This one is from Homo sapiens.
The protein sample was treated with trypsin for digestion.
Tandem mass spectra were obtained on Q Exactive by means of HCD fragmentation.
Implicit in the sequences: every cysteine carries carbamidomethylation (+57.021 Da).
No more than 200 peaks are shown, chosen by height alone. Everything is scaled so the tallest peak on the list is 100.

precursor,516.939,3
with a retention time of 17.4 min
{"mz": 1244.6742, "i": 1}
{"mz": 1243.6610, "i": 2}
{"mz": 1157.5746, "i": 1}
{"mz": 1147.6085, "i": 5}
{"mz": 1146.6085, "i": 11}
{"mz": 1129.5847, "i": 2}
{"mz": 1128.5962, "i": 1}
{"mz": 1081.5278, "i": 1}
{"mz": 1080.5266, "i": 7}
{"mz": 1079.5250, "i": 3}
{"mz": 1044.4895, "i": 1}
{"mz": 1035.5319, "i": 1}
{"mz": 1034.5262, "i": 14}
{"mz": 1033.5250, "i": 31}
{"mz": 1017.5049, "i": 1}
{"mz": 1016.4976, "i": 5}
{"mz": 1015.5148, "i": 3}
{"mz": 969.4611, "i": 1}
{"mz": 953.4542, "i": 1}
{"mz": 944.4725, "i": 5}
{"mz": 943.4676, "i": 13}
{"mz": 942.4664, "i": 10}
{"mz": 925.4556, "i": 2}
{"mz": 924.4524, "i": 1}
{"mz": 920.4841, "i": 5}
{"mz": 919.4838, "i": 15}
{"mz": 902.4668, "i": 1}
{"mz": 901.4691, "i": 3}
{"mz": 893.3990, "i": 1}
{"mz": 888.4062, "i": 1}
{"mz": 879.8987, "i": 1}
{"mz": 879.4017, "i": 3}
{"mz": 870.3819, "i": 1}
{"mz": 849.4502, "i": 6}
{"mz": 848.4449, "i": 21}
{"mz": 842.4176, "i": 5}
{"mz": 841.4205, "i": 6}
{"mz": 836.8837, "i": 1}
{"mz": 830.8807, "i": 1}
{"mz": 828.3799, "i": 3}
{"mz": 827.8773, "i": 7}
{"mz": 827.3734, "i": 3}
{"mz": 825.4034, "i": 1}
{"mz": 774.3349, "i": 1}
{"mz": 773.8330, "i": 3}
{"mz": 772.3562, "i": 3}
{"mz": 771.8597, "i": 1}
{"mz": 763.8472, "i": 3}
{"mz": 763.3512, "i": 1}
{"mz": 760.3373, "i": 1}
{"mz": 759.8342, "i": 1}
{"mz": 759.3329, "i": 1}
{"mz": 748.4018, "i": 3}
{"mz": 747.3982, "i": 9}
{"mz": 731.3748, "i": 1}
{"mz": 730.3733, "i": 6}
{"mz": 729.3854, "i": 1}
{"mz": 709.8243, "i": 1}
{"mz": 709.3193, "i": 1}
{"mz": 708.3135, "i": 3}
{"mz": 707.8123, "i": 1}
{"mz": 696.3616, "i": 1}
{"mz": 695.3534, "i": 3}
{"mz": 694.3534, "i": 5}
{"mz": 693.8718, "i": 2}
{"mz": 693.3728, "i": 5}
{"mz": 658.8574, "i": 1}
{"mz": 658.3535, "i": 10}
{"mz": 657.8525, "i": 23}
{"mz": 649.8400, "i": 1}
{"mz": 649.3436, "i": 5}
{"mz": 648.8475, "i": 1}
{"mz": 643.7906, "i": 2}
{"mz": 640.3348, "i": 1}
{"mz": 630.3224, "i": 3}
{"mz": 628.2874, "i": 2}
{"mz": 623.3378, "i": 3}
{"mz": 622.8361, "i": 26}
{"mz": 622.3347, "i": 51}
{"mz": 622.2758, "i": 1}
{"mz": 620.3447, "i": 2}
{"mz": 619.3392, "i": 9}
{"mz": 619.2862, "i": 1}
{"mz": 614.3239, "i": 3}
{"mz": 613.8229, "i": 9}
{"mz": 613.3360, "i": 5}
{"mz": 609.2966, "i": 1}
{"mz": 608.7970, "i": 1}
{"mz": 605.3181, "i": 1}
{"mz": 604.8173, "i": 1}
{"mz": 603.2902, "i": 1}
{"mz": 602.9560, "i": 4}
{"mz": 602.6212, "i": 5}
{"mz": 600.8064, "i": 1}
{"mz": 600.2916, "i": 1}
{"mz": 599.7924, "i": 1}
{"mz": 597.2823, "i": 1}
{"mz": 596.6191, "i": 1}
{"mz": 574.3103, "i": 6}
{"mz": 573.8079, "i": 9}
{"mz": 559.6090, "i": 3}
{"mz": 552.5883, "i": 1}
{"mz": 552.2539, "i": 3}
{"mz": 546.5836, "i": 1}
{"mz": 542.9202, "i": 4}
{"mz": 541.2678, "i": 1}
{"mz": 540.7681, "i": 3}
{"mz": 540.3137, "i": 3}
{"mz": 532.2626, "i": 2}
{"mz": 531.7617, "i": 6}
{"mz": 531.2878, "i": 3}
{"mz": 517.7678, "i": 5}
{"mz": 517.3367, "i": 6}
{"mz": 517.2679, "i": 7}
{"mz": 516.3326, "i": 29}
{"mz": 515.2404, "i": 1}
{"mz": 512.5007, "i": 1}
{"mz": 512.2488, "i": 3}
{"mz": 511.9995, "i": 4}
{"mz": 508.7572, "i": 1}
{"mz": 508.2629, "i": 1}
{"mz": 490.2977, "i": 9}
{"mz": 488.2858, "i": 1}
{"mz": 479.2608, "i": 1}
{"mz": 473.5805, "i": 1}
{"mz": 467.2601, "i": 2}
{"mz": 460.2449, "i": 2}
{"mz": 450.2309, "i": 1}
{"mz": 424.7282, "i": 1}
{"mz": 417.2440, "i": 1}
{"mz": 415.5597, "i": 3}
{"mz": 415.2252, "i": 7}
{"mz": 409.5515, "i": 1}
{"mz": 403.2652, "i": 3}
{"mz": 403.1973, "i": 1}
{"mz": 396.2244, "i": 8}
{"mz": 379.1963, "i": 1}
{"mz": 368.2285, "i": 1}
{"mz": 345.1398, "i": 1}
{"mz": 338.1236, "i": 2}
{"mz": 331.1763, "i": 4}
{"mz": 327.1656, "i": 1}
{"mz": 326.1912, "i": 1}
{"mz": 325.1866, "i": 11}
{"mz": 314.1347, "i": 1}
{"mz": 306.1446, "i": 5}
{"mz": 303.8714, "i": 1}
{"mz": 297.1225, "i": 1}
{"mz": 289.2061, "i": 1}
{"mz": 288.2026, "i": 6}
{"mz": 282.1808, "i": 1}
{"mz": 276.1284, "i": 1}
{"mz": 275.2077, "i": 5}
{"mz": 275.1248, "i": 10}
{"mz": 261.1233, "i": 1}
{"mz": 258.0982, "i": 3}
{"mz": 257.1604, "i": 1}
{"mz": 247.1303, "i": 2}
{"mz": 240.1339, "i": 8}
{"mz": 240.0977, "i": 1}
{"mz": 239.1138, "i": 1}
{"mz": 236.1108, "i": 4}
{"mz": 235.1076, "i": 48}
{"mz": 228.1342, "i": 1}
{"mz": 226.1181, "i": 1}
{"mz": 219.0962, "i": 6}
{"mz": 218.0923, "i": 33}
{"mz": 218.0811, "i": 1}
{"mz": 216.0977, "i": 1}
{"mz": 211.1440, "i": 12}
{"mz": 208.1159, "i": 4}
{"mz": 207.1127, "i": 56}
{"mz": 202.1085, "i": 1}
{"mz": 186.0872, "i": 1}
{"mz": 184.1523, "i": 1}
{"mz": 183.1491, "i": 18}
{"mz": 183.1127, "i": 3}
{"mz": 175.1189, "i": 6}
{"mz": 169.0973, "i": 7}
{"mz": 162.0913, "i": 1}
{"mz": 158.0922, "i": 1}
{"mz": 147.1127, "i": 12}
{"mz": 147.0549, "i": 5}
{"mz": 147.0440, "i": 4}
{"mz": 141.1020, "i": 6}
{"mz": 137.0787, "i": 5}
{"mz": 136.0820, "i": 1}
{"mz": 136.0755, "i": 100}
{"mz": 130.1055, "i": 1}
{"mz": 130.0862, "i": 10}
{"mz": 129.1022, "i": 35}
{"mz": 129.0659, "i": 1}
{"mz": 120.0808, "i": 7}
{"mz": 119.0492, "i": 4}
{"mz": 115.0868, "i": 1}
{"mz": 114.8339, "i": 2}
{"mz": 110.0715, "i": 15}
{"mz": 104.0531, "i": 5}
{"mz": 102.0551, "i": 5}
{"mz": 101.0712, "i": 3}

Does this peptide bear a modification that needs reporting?
Nope.

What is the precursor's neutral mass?
1547.795 Da, from (m/z − 1.00728) × 3.

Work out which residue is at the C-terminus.
Lysine, written K.

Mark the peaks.
101.0712,imm. Q
102.0551,imm. E
129.1022,y1-H2O
130.0862,y1-NH3
130.1055,y1-H2O 13C
136.0755,imm. Y
137.0787,imm. Y 13C
141.1020,AP-CO internal
147.1127,y1
158.0922,NA-CO internal
169.0973,AP internal
183.1491,PL-CO internal
184.1523,PL-CO internal 13C
186.0872,NA internal
207.1127,a2
208.1159,a2 13C
211.1440,PL internal
216.0977,SQ internal
228.1342,LN internal
235.1076,b2
236.1108,b2 13C
240.1339,AAP internal
257.1604,QK internal
275.2077,y2
282.1808,APL internal
306.1446,b3
325.1866,PLN internal
326.1912,PLN internal 13C
345.1398,QES internal
396.2244,APLN internal
403.1973,b4
403.2652,y3
415.2252,y11+++
415.5597,y11+++ 13C
424.7282,y7++
460.2449,y8++
490.2977,y4
508.2629,y9-H2O++
508.7572,y9-NH3++
573.8079,y10++
574.3103,y10++ 13C
613.8229,y11-NH3++
614.3239,y11-NH3++ 13C
619.3392,y5
620.3447,y5 13C
622.3347,y11++
622.8361,y11++ 13C
623.3378,y11++ 13C2
630.3224,b6
648.8475,y12-H2O++
649.3436,y12-NH3++
649.8400,y12-NH3++ 13C
657.8525,y12++
658.3535,y12++ 13C
658.8574,y12++ 13C2
693.3728,y13++
693.8718,y13++ 13C
729.3854,y6-H2O
730.3733,y6-NH3
731.3748,y6-NH3 13C
747.3982,y6
748.4018,y6 13C
848.4449,y7
849.4502,y7 13C
901.4691,y8-H2O
902.4668,y8-H2O 13C
919.4838,y8
920.4841,y8 13C
1015.5148,y9-H2O
1016.4976,y9-NH3
1017.5049,y9-NH3 13C
1033.5250,y9
1034.5262,y9 13C
1035.5319,y9 13C2
1128.5962,y10-H2O
1129.5847,y10-NH3
1146.6085,y10
1147.6085,y10 13C
1243.6610,y11
1244.6742,y11 13C

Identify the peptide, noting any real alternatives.
YAAPLNATQESQKK (99%)